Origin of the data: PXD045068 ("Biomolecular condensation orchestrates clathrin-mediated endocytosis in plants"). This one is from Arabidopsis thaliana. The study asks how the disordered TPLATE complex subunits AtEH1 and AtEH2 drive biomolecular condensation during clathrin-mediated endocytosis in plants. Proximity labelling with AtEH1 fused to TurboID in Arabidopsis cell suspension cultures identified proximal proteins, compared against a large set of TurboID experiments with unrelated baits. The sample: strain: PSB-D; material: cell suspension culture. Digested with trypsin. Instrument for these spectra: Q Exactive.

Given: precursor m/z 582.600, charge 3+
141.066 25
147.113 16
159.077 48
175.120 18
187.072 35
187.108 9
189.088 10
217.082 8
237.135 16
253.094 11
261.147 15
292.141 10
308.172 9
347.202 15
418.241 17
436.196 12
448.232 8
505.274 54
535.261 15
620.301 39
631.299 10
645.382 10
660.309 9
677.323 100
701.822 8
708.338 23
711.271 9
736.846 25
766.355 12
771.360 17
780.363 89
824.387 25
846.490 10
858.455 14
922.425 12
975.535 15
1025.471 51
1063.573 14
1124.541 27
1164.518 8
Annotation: y1+ +R 175.120, y3+ +TA 347.202, y4+ +A 418.241, y5+ +S 505.274, y6+ +D 620.301, y7+ +G 677.323, y8+ +F 824.387, y10+ +SN 1025.471, y11+ +V 1124.541, y12++ +H 631.299, y14++ +PG 708.338, y15++ +G 736.846, y16++ +S 780.363, b2+ +GE 187.072, y16-H2O++ 771.360, a2+ 159.077, internal VS 187.108, internal ES-CO 189.088, internal ES 217.082, internal HV 237.135, internal PGH 292.141
Call: GESGPGHVSNFGDSATAR
Confidence in the match: confident, 99%
Modified residues: none | Formula: C71H108N24O28 | Calculated mass: 1744.7765 Da | Explained intensity: 74% | Observed mass: 1744.778 Da